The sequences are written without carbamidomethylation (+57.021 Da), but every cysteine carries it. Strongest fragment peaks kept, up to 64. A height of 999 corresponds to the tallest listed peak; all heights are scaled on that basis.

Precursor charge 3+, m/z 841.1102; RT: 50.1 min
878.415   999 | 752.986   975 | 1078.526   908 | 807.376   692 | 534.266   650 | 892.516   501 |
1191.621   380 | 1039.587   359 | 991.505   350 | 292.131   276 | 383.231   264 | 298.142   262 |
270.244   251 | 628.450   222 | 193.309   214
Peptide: TPLAVPAELFYQLSLACLSGNTR
Confidence in the match: 0.90
Modifications: only the fixed ones
Elemental formula: C113H181N29O34S
Precursor error: +1.6 ppm
Matched intensity: 77%
Cleavages seen: 9 of 22
Source protein: Uncharacterized protein (TGRH88_064090, A0A7J6JWB3)
Location: 237-259
Observed mass: 2520.309 Da
Residues the ladder does not order: T1-A4, V5-L9, Y11-Q12, C17-L18, S19-R23
Peak identities: 534.266 (y5) | 807.376 (y7) | 878.415 (y8) | 991.505 (y9) | 1078.526 (y10) | 1191.621 (y11) | 383.231 (b4) | 892.516 (b9) | 1039.587 (b10) | 292.131 (int(YQ)) | 298.142 (int(PAE))

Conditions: This sample is of Toxoplasma gondii RH origin. Sample conditions: strain: RH TIR1; material: tachyzoites grown in human foreskin fibroblasts; genotype: VMP1 auxin-inducible degron, HA-tagged; treatment: no auxin (IAA); time: 48 h post-infection; extract: anti-HA immunoprecipitate. The proteins underwent trypsin digestion. Instrument = Q Exactive HF; fragmentation = HCD.